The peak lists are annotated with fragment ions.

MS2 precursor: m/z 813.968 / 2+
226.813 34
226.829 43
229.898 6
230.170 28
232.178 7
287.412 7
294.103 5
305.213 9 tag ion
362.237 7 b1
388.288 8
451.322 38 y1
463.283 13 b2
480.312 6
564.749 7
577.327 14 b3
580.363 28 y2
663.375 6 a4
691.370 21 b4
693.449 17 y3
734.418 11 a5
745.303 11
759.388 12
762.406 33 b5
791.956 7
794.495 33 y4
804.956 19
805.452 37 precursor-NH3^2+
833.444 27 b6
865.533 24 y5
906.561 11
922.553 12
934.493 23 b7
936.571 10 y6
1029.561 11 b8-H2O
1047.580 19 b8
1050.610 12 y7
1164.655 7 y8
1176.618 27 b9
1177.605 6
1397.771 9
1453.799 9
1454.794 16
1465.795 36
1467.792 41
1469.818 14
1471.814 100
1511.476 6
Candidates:
1. [+304.2071]-GTNNAATLEK[+304.2071] [almost certain, 99%]
Share of listed intensity explained: 48%; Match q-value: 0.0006

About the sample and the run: The digestion used trypsin. The instrument used was Orbitrap Fusion Lumos.